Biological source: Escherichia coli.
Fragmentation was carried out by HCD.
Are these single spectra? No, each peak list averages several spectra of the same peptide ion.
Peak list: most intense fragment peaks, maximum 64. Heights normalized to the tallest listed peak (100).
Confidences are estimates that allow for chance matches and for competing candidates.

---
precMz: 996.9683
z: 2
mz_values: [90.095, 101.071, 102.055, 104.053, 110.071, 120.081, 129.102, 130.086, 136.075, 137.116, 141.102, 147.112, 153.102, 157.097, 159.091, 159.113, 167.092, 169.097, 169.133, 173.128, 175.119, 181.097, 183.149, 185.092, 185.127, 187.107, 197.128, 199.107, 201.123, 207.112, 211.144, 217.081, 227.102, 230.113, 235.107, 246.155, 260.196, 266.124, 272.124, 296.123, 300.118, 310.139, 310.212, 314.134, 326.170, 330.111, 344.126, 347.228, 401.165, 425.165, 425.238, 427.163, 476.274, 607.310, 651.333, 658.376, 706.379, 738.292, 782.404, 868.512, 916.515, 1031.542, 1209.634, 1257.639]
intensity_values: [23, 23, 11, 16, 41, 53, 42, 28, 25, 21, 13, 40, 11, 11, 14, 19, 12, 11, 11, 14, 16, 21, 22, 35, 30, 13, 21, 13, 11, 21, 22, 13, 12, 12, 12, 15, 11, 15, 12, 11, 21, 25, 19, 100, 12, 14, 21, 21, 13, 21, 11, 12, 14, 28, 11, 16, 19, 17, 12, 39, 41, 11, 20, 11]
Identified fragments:
102.055	Imm-E
104.053	Imm-M
120.081	Imm-F
129.102	y1-H2O
130.086	y1-NH3
147.112	y1
207.112	a2
235.107	b2
260.196	y2
300.118	internal-SPD
310.212	internal-PIV
326.170	internal-DPI
344.126	internal-PDM
347.228	y3
425.238	internal-DPIV
476.274	y4
607.310	y5
651.333	internal-PEDPIV
706.379	y6
916.515	y8
1031.542	y9
1257.639	y11
Hits:
  FSPDMT[+57.0215]PEDPIVMESIK 99%
Formula: C87H137N19O30S2 | Calculated monoisotopic mass: 1991.9220 Da | Backbone bonds with an ion: 10 of 16 | Taxon: Escherichia coli